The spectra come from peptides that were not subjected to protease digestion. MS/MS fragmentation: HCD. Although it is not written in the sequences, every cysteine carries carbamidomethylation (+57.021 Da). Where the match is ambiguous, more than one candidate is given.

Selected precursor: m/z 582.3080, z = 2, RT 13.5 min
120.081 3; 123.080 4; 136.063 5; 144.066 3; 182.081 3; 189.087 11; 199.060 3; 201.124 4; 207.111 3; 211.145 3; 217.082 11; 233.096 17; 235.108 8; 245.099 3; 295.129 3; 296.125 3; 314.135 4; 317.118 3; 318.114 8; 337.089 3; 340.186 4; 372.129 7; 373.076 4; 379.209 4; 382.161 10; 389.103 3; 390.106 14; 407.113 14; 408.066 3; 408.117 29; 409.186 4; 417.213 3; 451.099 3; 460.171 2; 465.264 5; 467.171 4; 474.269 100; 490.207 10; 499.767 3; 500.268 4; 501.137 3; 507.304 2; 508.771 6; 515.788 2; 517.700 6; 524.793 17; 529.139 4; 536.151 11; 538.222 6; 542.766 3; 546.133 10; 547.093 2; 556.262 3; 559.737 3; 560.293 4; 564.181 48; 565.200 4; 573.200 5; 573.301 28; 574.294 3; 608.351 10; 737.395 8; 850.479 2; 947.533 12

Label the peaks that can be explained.
imm F 120.081, a2 189.087, PL internal 211.145, b2 217.082, b3-H2O 296.125, b3 314.135, PLE internal 340.186, y3 379.209, y8-H2O^2 465.264, y8^2 474.269, b9^2 499.767, b9^2 M+1 500.268, y4 507.304, y9-H2O^2 515.788, y9^2 524.793, b5 556.262, p-H2O^2 573.301, y5 608.351, y6 737.395, y7 850.479, y8 947.533

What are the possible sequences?
DTPLETKGRF
ID confidence: 99%

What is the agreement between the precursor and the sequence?
By calculation the m/z is 582.3064, which means an error of +2.8 ppm.

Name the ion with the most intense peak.
The peak at m/z 474.269 comes from y8^2, that is, the last 8 residues (PLETKGRF), charge 2+.

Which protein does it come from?
Lysosomal alpha-mannosidase (MAN2B1, O00754), residues 734 to 743.

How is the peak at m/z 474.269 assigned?
The m/z 474.269 peak is y8^2, meaning the last 8 residues (PLETKGRF), charge 2+.